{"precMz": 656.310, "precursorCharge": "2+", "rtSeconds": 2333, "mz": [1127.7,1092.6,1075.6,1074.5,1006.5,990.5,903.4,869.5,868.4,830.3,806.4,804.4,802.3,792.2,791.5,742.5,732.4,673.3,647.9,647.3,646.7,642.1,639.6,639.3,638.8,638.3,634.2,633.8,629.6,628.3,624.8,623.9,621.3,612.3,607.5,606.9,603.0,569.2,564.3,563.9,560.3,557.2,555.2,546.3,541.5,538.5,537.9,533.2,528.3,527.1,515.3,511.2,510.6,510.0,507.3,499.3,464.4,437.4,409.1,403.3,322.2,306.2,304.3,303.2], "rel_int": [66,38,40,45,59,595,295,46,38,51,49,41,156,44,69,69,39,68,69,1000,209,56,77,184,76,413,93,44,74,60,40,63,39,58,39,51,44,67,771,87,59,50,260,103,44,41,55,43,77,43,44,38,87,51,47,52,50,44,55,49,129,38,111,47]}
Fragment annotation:
- y2, 306.2
- y5, 639.3
- y6, 802.3
- y7, 903.4
- y8, 990.5
- y9(2+), 564.3
- b3, 322.2
- b6, 673.3
- b9, 1006.5
- y5-H2O, 621.3
- y9-H2O(2+), 555.2
- b3-H2O, 304.3
- parent-H2O(2+), 647.3
Sequence: IAHSTYTTMMR, 99%
Modified residues: none
Chemical formula: C55H90N16O17S2
Monoisotopic mass: 1310.6111 Da
Explained intensity: 53%
Cleavages seen: 6 of 10
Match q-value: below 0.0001
From protein: Uncharacterized protein (AB1Y20_023197, A0AB34JER7)
Taxon: Prymnesium parvum
Precursor neutral mass: 1310.605 Da
Order taken from the database: I1-A2, T7-M9, M10-R11

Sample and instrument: Organism(s): Prymnesium parvum. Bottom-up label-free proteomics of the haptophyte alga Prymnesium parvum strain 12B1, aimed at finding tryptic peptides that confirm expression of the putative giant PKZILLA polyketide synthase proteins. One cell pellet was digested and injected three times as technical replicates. The proteins were cleaved with trypsin. Which instrument and fragmentation? Orbitrap Fusion and CID. Fragment m/z values are accurate only to about 0.5.